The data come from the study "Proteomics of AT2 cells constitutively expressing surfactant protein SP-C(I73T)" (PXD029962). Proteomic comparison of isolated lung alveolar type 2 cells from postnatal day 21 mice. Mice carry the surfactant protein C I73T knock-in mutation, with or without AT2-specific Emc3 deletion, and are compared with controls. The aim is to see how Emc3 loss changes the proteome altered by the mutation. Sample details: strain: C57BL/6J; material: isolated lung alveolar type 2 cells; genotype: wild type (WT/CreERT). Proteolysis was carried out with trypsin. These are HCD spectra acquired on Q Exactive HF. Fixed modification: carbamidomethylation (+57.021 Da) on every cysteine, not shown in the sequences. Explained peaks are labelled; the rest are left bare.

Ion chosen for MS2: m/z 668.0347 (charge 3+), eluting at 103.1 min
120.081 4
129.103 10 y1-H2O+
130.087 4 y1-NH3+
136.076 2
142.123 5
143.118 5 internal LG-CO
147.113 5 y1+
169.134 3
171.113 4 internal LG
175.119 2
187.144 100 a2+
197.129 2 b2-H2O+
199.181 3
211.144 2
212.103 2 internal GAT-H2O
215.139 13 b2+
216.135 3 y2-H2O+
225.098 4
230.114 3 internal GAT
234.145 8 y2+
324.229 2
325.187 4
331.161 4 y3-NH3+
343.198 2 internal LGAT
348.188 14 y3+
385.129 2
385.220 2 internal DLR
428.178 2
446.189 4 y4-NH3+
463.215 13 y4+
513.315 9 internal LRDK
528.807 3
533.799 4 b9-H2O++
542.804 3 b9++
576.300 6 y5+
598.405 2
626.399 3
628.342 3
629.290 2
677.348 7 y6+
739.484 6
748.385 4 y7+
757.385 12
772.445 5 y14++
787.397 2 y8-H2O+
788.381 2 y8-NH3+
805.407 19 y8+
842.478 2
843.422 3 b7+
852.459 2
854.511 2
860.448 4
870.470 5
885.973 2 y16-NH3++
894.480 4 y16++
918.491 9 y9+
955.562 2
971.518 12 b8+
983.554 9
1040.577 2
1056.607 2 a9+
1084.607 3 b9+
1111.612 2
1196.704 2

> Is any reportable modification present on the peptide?
None.

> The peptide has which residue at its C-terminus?
K, that is, lysine.

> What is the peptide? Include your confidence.
TIEDLRDKILGATIDNSK
Confidence: secure, 99%